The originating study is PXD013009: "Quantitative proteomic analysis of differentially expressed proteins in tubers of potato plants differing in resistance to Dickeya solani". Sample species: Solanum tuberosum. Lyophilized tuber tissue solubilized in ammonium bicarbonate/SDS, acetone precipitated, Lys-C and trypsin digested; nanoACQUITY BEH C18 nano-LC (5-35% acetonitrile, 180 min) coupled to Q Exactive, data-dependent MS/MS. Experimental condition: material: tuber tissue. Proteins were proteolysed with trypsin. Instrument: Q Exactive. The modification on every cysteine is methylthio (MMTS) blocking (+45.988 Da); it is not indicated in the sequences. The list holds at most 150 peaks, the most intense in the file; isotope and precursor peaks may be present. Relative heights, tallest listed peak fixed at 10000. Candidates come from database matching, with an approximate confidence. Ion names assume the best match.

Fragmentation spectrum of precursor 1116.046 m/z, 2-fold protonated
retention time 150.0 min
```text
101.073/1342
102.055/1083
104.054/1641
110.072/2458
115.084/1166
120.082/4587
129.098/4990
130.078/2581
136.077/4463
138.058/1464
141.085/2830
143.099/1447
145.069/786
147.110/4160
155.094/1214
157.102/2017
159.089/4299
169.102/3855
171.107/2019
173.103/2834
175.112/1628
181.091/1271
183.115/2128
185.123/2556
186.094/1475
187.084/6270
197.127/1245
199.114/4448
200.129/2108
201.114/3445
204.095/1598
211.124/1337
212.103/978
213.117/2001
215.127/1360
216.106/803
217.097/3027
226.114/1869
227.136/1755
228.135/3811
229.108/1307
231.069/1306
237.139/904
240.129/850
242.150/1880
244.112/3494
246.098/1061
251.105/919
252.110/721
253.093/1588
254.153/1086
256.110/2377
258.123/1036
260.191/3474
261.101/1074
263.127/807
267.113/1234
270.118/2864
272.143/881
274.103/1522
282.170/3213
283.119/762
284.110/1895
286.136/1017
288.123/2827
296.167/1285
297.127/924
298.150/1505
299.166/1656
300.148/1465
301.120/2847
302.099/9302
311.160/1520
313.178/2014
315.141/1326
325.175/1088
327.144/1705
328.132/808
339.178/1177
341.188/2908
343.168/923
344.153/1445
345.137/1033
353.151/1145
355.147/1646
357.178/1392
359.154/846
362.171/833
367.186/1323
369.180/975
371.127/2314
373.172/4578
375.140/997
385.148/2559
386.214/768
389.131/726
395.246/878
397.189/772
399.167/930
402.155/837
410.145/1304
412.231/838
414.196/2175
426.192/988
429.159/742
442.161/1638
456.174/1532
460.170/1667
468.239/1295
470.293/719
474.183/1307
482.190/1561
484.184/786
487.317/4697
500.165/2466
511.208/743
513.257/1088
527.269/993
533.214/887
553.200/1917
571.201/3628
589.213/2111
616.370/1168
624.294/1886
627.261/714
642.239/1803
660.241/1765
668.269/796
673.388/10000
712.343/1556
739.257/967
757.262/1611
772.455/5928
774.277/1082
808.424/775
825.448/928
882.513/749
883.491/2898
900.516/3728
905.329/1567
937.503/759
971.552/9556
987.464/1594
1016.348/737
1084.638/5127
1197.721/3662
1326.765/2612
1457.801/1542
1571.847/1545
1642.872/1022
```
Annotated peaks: y1 +K = 147.110, y4 +NLL = 487.317, y5 +E = 616.370, y6 +G = 673.388, y7 +V = 772.455, y8 +Q = 900.516, y9 +A = 971.552, y10 +L = 1084.638, y11 +L = 1197.721, y12 +E = 1326.765, y13 +M = 1457.801, y14 +N = 1571.847, y15 +A = 1642.872, b3 +ADD = 302.099, b5 +AS = 460.170, b6 +E = 589.213, b7 +A = 660.241, b9 +NM = 905.329, y4-NH3 = 470.293, y8-H2O = 882.513, y8-NH3 = 883.491, b5-H2O = 442.161, b6-H2O = 571.201, b7-H2O = 642.239, b8-NH3 = 757.262, a3 = 274.103, int(ENL) = 357.178, int(ASEA) = 359.154, int(DDAS) = 389.131, int(QVGE) = 414.196, immonium E = 102.055, immonium M = 104.054
Assignment: ADDASEANMELLAQVGENLLK
P(correct): 0.99
Modifications: none
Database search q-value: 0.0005
Precursor neutral mass: 2230.077 Da